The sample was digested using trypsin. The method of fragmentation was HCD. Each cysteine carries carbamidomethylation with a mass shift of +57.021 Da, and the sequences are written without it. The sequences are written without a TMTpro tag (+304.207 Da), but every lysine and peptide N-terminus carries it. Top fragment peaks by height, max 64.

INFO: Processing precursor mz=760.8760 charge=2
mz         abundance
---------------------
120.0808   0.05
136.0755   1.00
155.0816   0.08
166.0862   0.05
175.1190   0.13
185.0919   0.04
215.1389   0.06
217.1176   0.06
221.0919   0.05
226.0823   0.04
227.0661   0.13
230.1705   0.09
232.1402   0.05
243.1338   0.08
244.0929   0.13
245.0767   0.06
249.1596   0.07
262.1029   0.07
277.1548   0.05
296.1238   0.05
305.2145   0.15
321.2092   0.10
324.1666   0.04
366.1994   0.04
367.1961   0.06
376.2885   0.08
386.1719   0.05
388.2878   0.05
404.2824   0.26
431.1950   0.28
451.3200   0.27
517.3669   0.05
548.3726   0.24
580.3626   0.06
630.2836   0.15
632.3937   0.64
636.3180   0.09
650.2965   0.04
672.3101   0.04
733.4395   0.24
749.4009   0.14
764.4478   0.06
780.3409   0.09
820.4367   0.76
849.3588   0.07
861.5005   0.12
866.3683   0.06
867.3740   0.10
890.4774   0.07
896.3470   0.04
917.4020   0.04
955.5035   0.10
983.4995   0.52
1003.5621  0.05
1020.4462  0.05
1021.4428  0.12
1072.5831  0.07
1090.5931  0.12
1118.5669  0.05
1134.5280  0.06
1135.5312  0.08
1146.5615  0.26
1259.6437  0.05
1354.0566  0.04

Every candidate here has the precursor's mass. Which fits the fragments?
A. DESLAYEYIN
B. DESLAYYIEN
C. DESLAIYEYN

B.

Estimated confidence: high
Ions assigned: {"136.08": "imm(Y)", "244.09": "y2-H2O", "245.08": "y2-NH3", "262.10": "y2", "305.21": "whole tag", "636.32": "b3", "749.40": "b4", "820.44": "b5", "955.50": "a6", "983.50": "b6", "1118.57": "a7", "1146.56": "b7", "1259.64": "b8"}